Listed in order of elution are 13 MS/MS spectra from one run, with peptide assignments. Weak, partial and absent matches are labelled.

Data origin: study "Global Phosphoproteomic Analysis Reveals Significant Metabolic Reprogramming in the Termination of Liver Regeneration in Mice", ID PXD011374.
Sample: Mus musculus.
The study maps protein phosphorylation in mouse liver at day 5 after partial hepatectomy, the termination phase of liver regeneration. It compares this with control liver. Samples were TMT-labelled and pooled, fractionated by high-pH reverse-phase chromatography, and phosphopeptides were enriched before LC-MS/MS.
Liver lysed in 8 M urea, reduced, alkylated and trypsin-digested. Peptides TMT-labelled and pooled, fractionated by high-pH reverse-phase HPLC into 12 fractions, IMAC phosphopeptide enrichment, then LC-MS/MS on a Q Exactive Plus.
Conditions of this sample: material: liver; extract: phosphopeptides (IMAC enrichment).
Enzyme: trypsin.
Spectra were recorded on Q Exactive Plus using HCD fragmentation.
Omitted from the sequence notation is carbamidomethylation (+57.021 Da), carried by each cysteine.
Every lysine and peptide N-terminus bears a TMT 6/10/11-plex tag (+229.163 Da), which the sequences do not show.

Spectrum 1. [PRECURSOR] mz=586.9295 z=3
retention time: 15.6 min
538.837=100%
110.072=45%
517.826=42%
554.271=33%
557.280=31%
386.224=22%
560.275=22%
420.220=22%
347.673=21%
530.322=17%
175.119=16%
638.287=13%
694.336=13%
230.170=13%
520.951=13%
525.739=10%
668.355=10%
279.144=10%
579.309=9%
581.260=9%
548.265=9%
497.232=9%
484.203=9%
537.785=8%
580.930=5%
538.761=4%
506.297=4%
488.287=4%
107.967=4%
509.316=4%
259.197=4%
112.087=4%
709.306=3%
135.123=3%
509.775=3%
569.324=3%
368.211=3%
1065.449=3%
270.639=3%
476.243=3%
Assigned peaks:
m/z 175.119: y1 +R
m/z 420.220: y4 +SAS
m/z 557.280: y5 +H
m/z 279.144: y5 2+
m/z 694.336: y6 +H
m/z 347.673: y6 2+
m/z 497.232: y9 2+ +PSD
m/z 525.739: y10 2+ +G
m/z 484.203: b2 +SS[Phospho]
m/z 581.260: b3 +P
m/z 638.287: b4 +G
m/z 709.306: b5 +A
m/z 1065.449: b9
m/z 386.224: b2-H3PO4
m/z 668.355: b6-H3PO4
m/z 554.271: prec-H3PO4 3+
m/z 580.930: prec-H2O 3+
m/z 110.072: imm H
m/z 112.087: imm R-NH3
m/z 230.170: tag ion
Best match: SS[Phospho]PGAGPSDHHSASR (confidence 85%) or S[Phospho]SPGAGPSDHHSASR (confidence 15%)
Mods: phosphorylation on S2 | Mass error: -1.1 ppm | Species: Mus musculus | Neutral mass: 1757.767 Da | Residues whose order the peaks leave open: S1-S2, P7-D9, S12-S14

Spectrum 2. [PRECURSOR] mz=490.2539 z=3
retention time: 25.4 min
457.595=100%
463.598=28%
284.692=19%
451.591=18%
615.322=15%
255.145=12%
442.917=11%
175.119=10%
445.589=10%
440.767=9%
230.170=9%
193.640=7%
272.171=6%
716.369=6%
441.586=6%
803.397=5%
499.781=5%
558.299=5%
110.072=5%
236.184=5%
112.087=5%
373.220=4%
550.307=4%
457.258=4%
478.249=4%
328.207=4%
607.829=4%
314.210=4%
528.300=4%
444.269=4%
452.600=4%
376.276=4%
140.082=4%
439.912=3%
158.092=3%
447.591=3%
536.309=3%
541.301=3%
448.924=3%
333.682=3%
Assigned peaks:
m/z 175.119: y1 +R
m/z 272.171: y2 +P
m/z 373.220: y3 +T
m/z 558.299: y5 +GQ
m/z 615.322: y6 +G
m/z 716.369: y7 +T
m/z 803.397: y8 +S
m/z 193.640: b1 2+ +R
m/z 333.682: b3 2+ +LS[Phospho]
m/z 158.092: y1-NH3
m/z 255.145: y2-NH3
m/z 284.692: b3-H3PO4 2+
m/z 328.207: b4-H3PO4 2+
m/z 499.781: b8-H3PO4 2+
m/z 550.307: b9-H3PO4 2+
m/z 457.595: prec-H3PO4 3+
m/z 112.087: imm R-NH3
m/z 230.170: tag ion
Best match: RLS[Phospho]STGGQTPR (confidence 99%)
Mods: phosphorylation on S3 | Mass error: +0.1 ppm | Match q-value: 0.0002 | Species: Mus musculus | Neutral mass: 1467.740 Da | Residues whose order the peaks leave open: L2-S3, G7-Q8

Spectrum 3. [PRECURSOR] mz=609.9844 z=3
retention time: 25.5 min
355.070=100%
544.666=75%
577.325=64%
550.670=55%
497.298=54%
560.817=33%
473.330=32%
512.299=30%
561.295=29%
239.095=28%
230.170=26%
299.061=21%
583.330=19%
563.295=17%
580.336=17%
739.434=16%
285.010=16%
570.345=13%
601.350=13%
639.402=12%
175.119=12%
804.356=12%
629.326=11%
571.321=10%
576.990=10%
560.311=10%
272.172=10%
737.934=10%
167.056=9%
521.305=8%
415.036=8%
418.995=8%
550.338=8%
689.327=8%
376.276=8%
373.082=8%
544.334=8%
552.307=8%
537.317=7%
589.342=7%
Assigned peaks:
m/z 376.276: y1 +K
m/z 473.330: y2 +P
m/z 639.402: y4-H3PO4
m/z 497.298: b5-H3PO4 2+
m/z 629.326: b7-H3PO4 2+
m/z 577.325: prec-H3PO4 3+
m/z 230.170: tag ion
Best match: HEAKS[Phospho]PS[Phospho]PK (confidence 90%)
Mods: phosphorylation on S5 and phosphorylation on S7 | Mass error: +0.7 ppm | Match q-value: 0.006 | Species: Mus musculus | Neutral mass: 1826.931 Da | Residues whose order the peaks leave open: H1-S7

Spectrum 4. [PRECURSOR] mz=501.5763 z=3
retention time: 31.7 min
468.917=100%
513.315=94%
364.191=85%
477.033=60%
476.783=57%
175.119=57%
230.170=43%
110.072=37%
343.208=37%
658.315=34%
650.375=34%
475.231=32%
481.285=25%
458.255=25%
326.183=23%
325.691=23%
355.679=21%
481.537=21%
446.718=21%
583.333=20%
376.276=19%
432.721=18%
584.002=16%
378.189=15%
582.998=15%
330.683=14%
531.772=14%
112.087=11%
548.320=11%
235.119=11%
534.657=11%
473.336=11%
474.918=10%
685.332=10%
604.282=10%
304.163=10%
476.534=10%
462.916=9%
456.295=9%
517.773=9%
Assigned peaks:
m/z 175.119: y1 +R
m/z 343.208: y3 +PA
m/z 456.295: y4 +I
m/z 513.315: y5 +G
m/z 650.375: y6 +H
m/z 325.691: y6 2+
m/z 458.255: b2 +NN
m/z 326.183: y3-NH3
m/z 658.315: b4-H3PO4
m/z 446.718: b6-H3PO4 2+
m/z 475.231: b7-H3PO4 2+
m/z 531.772: b8-H3PO4 2+
m/z 468.917: prec-H3PO4 3+
m/z 235.119: internal PH
m/z 110.072: imm H
m/z 112.087: imm R-NH3
m/z 230.170: tag ion
Best match: NNMS[Phospho]PHGIPAR (confidence 99%)
Mods: phosphorylation on S4 | Mass error: +0.5 ppm | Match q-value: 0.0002 | Species: Mus musculus | Neutral mass: 1501.707 Da | Residues whose order the peaks leave open: N1-N2, M3-P5, P9-A10

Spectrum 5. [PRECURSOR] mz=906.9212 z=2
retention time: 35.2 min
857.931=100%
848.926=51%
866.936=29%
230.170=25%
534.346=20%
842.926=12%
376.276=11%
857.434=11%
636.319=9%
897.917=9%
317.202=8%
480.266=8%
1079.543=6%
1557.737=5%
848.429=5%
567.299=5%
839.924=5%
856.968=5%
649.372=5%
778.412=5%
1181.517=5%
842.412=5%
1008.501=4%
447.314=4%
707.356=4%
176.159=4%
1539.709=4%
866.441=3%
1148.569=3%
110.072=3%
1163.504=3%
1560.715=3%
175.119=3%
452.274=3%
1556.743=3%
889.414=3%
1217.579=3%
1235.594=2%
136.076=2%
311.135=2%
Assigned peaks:
m/z 376.276: y1 +K
m/z 447.314: y2 +A
m/z 534.346: y3 +S
m/z 649.372: y4 +D
m/z 778.412: y5 +E
m/z 1008.501: y7 +TE
m/z 1079.543: y8 +A
m/z 317.202: b1 +S
m/z 480.266: b2 +Y
m/z 567.299: b3 +S
m/z 1148.569: y9-H3PO4
m/z 1235.594: y10-H3PO4
m/z 636.319: b4-H3PO4
m/z 707.356: b5-H3PO4
m/z 1181.517: b9-H3PO4
m/z 452.274: a2
m/z 857.931: prec-H3PO4 2+
m/z 897.917: prec-H2O 2+
m/z 136.076: imm Y
m/z 230.170: tag ion
Best match: SYSS[Phospho]ATEEDSAK (confidence 98%)
Mods: phosphorylation on S4 | Mass error: +2.6 ppm | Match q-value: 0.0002 | Species: Mus musculus | Neutral mass: 1811.828 Da | Residues whose order the peaks leave open: T6-E7

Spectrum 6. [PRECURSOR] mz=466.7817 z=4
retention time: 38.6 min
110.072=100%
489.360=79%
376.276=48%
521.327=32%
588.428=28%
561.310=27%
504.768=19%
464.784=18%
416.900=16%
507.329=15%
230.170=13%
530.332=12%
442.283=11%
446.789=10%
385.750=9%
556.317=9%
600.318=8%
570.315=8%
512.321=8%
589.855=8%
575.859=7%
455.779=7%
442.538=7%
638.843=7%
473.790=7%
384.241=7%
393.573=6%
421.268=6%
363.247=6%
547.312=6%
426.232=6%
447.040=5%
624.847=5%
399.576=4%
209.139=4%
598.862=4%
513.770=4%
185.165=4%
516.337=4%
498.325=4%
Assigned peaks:
m/z 376.276: y1 +K
m/z 489.360: y2 +L
m/z 588.428: y3 +V
m/z 363.247: y4 2+ +H
m/z 513.770: b5 2+
m/z 570.315: b6 2+ +L
m/z 638.843: b7 2+ +H
m/z 426.232: b7 3+
m/z 385.750: b3-H3PO4 2+
m/z 421.268: b4-H3PO4 2+
m/z 464.784: b5-H3PO4 2+
m/z 504.768: b5-H2O 2+
m/z 521.327: b6-H3PO4 2+
m/z 561.310: b6-H2O 2+
m/z 589.855: b7-H3PO4 2+
m/z 442.283: prec-H3PO4 4+
m/z 110.072: imm H
m/z 230.170: tag ion
m/z 442.538: prec-H3PO4 4+ iso1
Best match: KNS[Phospho]ASLHVLK (confidence 98%)
Mods: phosphorylation on S3 | Mass error: +1.4 ppm | Species: Mus musculus | Neutral mass: 1863.098 Da | Residues whose order the peaks leave open: K1-S5

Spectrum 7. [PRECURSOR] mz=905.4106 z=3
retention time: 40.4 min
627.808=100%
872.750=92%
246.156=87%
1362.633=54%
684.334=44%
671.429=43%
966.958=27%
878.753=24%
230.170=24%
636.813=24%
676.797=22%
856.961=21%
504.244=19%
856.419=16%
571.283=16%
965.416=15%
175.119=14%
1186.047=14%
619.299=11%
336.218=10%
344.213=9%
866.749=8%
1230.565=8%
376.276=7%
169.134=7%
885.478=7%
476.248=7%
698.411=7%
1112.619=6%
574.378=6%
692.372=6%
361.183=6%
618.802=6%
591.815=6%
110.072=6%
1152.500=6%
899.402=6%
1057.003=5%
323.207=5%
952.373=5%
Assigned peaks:
m/z 175.119: y1 +R
m/z 246.156: y2 +A
m/z 361.183: y3 +D
m/z 952.373: y8
m/z 1152.500: y10 +SL
m/z 1362.633: y12 +PI
m/z 966.958: y17 2+
m/z 344.213: b1 +N
m/z 504.244: b2 +C
m/z 676.797: b9 2+
m/z 1057.003: y19-H3PO4 2+
m/z 684.334: b4-H3PO4
m/z 627.808: b9-H3PO4 2+
m/z 1186.047: b19-H3PO4 2+
m/z 476.248: a2
m/z 872.750: prec-H3PO4 3+
m/z 899.402: prec-H2O 3+
m/z 571.283: internal PTRTD
m/z 230.170: tag ion
Best match: NCPT[Phospho]PTRTDPISLSNCTEDAR (confidence 90%)
Mods: phosphorylation on T4 | Mass error: +2.2 ppm | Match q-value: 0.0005 | Species: Mus musculus | Neutral mass: 2713.210 Da | Residues whose order the peaks leave open: P3-T4, P5-D9, P10-I11, S12-L13, S14-E18

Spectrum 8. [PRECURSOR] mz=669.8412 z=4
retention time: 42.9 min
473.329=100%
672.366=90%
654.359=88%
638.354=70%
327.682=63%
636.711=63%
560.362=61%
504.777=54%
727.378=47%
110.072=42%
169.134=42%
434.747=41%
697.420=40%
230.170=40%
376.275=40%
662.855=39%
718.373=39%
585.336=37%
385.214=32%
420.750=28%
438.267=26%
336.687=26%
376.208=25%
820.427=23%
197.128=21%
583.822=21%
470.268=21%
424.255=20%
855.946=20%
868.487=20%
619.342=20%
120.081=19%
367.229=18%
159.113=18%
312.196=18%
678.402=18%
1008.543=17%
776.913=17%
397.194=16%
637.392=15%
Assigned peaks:
m/z 376.275: y1 +K
m/z 473.329: y2 +P
m/z 560.362: y3 +S
m/z 697.420: y4 +H
m/z 367.229: b1 +H
m/z 438.267: b2 +A
m/z 585.336: b3 +F
m/z 672.366: b4 +S
m/z 336.687: b4 2+
m/z 385.214: b5 2+ +P
m/z 868.487: b6 +V
m/z 434.747: b6 2+
m/z 470.268: b7 2+ +A
m/z 583.822: y9-H3PO4 2+
m/z 619.342: y10-H3PO4 2+
m/z 662.855: y11-H3PO4 2+
m/z 727.378: y12-H3PO4 2+
m/z 776.913: y13-H3PO4 2+
m/z 820.427: y14-H3PO4 2+
m/z 855.946: y15-H3PO4 2+
m/z 654.359: b4-H2O
m/z 327.682: b4-H2O 2+
m/z 376.208: b5-H2O 2+
m/z 1008.543: b8-H2O
m/z 504.777: b8-H2O 2+
m/z 169.134: internal PV-CO
m/z 197.128: internal PV
m/z 110.072: imm H
m/z 120.081: imm F
m/z 230.170: tag ion
Best match: HAFSPVASVESAS[Phospho]GETLHSPK (confidence 60%) or HAFSPVASVESASGET[Phospho]LHSPK (confidence 40%)
Species: Mus musculus | Neutral mass: 2675.336 Da

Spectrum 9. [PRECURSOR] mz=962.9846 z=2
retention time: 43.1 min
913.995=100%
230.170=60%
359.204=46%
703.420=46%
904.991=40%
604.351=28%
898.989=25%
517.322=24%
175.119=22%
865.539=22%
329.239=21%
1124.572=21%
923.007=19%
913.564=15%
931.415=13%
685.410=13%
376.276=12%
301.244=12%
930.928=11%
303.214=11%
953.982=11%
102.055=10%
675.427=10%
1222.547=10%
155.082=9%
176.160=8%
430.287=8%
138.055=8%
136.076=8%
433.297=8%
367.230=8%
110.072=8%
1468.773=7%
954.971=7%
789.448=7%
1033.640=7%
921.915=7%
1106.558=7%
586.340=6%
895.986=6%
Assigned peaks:
m/z 175.119: y1 +R
m/z 359.204: y3 +PS
m/z 1222.547: y12
m/z 329.239: b1 +V
m/z 430.287: b2 +T
m/z 517.322: b3 +S
m/z 604.351: b4 +S
m/z 703.420: b5 +V
m/z 913.564: b7 +PL
m/z 1124.572: y12-H3PO4
m/z 586.340: b4-H2O
m/z 685.410: b5-H2O
m/z 1468.773: b14-H3PO4
m/z 301.244: a1
m/z 675.427: a5
m/z 913.995: prec-H3PO4 2+
m/z 953.982: prec-H2O 2+
m/z 230.170: tag ion
Best match: VTSSVPLPSGGTSS[Phospho]PSR (confidence 75%) or VTSSVPLPS[Phospho]GGTSSPSR (confidence 10%) or VTSSVPLPSGGTS[Phospho]SPSR (confidence 5%)
Species: Mus musculus | Neutral mass: 1923.955 Da

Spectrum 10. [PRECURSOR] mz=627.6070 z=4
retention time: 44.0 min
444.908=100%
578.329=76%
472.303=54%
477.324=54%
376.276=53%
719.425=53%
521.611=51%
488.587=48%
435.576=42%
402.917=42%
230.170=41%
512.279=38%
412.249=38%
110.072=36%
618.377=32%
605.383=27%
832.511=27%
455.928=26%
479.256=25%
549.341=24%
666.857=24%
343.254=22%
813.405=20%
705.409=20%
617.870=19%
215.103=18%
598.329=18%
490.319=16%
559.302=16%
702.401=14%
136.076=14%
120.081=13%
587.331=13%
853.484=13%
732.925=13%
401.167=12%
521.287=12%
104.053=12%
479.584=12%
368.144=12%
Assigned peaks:
m/z 376.276: y1 +K
m/z 477.324: y2 +T
m/z 605.383: y3 +Q
m/z 719.425: y4 +N
m/z 832.511: y5 +L
m/z 343.254: b1 +I
m/z 521.287: b5 2+
m/z 598.329: b7 2+ +PG
m/z 666.857: b8 2+ +H
m/z 444.908: b8 3+
m/z 488.587: b9 3+ +M
m/z 521.611: b10 3+ +V
m/z 559.302: b11 3+ +I
m/z 702.401: y4-NH3
m/z 472.303: b5-H3PO4 2+
m/z 549.341: b7-H3PO4 2+
m/z 617.870: b8-H3PO4 2+
m/z 732.925: b10-H3PO4 2+
m/z 104.053: imm M
m/z 110.072: imm H
m/z 230.170: tag ion
Best match: ISSKS[Phospho]PGHMVILNQTK (confidence 65%) or IS[Phospho]SKSPGHMVILNQTK (confidence 20%) or ISS[Phospho]KSPGHMVILNQTK (confidence 15%)
Species: Mus musculus | Neutral mass: 2506.399 Da

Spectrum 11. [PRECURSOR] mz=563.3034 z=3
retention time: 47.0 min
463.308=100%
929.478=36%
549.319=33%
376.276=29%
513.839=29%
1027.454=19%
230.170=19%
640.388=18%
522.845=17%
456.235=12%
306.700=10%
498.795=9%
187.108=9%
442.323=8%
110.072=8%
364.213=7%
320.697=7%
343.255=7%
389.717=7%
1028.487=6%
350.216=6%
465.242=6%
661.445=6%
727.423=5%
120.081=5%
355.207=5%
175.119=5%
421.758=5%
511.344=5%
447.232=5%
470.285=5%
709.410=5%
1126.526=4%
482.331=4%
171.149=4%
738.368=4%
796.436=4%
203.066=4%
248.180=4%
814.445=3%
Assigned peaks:
m/z 376.276: y1 +K
m/z 463.308: y2 +S
m/z 661.445: y4 +VV
m/z 343.255: b1 +L
m/z 442.323: b2 +V
m/z 738.368: b4 +S[Phospho]E
m/z 1027.454: b7 +SSD
m/z 1126.526: b8 +V
m/z 511.344: b3-H3PO4
m/z 640.388: b4-H3PO4
m/z 727.423: b5-H3PO4
m/z 814.445: b6-H3PO4
m/z 929.478: b7-H3PO4
m/z 187.108: internal VS
m/z 203.066: internal SD
m/z 230.170: tag ion
Best match: LVS[Phospho]ESSDVVSK (confidence 99%)
Mods: phosphorylation on S3 | Mass error: +2.2 ppm | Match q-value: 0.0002 | Species: Mus musculus | Neutral mass: 1686.888 Da | Residues whose order the peaks leave open: S3-E4, S5-D7

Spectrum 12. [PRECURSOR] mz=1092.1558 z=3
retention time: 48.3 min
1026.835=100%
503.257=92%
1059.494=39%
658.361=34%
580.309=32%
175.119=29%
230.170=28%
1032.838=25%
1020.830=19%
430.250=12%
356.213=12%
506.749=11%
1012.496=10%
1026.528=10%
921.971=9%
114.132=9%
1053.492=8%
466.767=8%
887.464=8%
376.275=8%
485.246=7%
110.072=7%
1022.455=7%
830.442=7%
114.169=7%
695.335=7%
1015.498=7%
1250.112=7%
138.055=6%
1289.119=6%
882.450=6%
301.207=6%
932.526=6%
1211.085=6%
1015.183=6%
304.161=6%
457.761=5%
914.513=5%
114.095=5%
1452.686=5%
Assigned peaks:
m/z 175.119: y1 +R
m/z 304.161: y2 +E
m/z 580.309: y4 +YI
m/z 695.335: y5 +D
m/z 301.207: b1 +A
m/z 430.250: b2 +E
m/z 658.361: b4 +ID
m/z 882.450: b6 +SH
m/z 485.246: b7 2+ +S
m/z 830.442: b11 2+
m/z 887.464: b12 2+ +N
m/z 921.971: b13-H3PO4 2+
m/z 1059.494: prec-H3PO4 3+
m/z 110.072: imm H
m/z 230.170: tag ion
Best match: AEIDSHSFGEKNS[Phospho]TLS[Phospho]EEDYIER (confidence 80%) or AEIDSHSFGEKNS[Phospho]T[Phospho]LSEEDYIER (confidence 10%) or AEIDSHSFGEKNST[Phospho]LS[Phospho]EEDYIER (confidence 5%)
Species: Mus musculus | Neutral mass: 3273.446 Da

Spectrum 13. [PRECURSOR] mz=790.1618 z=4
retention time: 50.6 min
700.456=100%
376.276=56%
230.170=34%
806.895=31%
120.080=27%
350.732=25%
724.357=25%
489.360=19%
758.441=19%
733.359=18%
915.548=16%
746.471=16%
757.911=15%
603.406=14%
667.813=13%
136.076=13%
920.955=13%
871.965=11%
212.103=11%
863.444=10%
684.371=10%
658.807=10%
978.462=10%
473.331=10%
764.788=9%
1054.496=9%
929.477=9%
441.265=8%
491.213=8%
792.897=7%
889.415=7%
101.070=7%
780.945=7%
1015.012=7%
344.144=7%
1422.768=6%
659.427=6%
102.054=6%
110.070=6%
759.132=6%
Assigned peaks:
m/z 376.276: y1 +K
m/z 489.360: y2 +L
m/z 603.406: y3 +N
m/z 700.456: y4 +P
m/z 350.732: y4 2+
m/z 915.548: y6 +SQ
m/z 733.359: b8 2+
m/z 806.895: b9 2+ +F
m/z 863.444: b10 2+ +L
m/z 920.955: b11 2+ +D
m/z 978.462: b12 2+ +D
m/z 667.813: b7-H2O 2+
m/z 684.371: b8-H3PO4 2+
m/z 724.357: b8-H2O 2+
m/z 757.911: b9-H3PO4 2+
m/z 871.965: b11-H3PO4 2+
m/z 929.477: b12-H3PO4 2+
m/z 212.103: internal PN
m/z 344.144: internal LDD
m/z 491.213: internal FLDD
m/z 101.070: imm Q
m/z 120.080: imm F
m/z 136.076: imm Y
m/z 230.170: tag ion
Best match: KYSSCS[Phospho]TIFLDDSTVSQPNLK (confidence 35%) or KYSS[Phospho]CSTIFLDDSTVSQPNLK (confidence 30%) or KYS[Phospho]SCSTIFLDDSTVSQPNLK (confidence 25%) or KYSSCST[Phospho]IFLDDSTVSQPNLK (confidence 10%)
Species: Mus musculus | Neutral mass: 3156.618 Da